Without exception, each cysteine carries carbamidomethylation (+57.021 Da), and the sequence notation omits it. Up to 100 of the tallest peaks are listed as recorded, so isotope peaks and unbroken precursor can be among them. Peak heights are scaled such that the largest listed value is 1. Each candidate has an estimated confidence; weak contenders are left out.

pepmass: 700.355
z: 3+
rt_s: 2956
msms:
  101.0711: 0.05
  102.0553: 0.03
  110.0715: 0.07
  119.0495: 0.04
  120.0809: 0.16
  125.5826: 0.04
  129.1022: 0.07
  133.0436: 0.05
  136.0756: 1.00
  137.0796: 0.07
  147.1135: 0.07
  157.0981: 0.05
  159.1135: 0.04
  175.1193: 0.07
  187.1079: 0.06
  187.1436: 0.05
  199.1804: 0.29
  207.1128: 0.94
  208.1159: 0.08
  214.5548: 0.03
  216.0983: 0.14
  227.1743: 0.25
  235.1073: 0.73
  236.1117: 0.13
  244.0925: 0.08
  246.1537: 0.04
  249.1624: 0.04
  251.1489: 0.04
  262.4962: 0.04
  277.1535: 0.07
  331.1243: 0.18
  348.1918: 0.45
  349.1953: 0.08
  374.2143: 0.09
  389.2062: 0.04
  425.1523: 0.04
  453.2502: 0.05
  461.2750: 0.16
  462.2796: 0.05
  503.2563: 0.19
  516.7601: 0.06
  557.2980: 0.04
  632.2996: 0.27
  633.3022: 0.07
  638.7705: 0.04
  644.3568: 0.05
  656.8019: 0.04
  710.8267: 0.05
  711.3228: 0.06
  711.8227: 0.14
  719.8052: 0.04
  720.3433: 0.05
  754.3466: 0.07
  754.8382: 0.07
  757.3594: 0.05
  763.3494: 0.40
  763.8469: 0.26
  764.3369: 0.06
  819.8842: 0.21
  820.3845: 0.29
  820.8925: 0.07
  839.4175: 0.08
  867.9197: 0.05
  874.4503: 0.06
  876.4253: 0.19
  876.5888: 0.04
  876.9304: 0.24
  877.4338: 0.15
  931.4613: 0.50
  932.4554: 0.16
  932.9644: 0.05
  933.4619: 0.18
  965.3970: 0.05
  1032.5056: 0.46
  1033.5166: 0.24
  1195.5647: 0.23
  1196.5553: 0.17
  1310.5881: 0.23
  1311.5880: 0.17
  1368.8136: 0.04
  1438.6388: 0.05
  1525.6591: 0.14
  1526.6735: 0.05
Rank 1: AYILLSQDYTGKEEQ[Deamidated]ARL
Confidence: probable, 90%
Alternative assignments: nothing close
Modifications: deamidation on Q15
Formula: C93H147N23O32
Calculated mass: 2098.0583 Da
Backbone bonds with an ion: 9 of 17
Protein: Ski oncogene (SKI, P12755)
Taxon: Homo sapiens
Order taken from the database: A1-Y2, S6-Q7, K12-L18
What each peak is: 874.4503 is y7+, 931.4613 is y8+, 1032.5056 is y9+, 516.7601 is y9++, 1195.5647 is y10+, 1310.5881 is y11+, 763.3494 is y13++, 819.8842 is y14++, 876.4253 is y15++, 235.1073 is b2+, 348.1918 is b3+, 461.2750 is b4+, 710.8267 is y12-H2O++, 711.3228 is y12-NH3++, 754.3466 is y13-H2O++, 754.8382 is y13-NH3++, 867.9197 is y15-NH3++, 207.1128 is a2+, 331.1243 is internal SQD, 101.0711 is imm(Q), 102.0553 is imm(E), 136.0756 is imm(Y), 137.0796 is imm(Y) isotope, 208.1159 is a2+ isotope, 236.1117 is b2+ isotope, 349.1953 is b3+ isotope, 462.2796 is b4+ isotope, 763.8469 is y13++ isotope, 820.3845 is y14++ isotope, 820.8925 is y14++ 2nd isotope, 876.9304 is y15++ isotope, 877.4338 is y15++ 2nd isotope, 1033.5166 is y9+ isotope, 1311.5880 is y11+ isotope

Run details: The sample was obtained from Homo sapiens. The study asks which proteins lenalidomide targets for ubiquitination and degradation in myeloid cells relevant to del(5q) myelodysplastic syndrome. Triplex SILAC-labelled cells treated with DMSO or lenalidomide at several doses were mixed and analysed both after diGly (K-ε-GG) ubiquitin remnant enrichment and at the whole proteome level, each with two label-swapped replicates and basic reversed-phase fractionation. Sample conditions: extract: diGly (K-epsilon-GG) ubiquitin remnant enrichment; method: triplex SILAC (light/medium/heavy), basic reversed-phase fractionation, Q Exactive; silac mix: light DMSO, medium lenalidomide 1 uM, heavy lenalidomide 10 uM; fraction: 3. The data were collected using HCD fragmentation.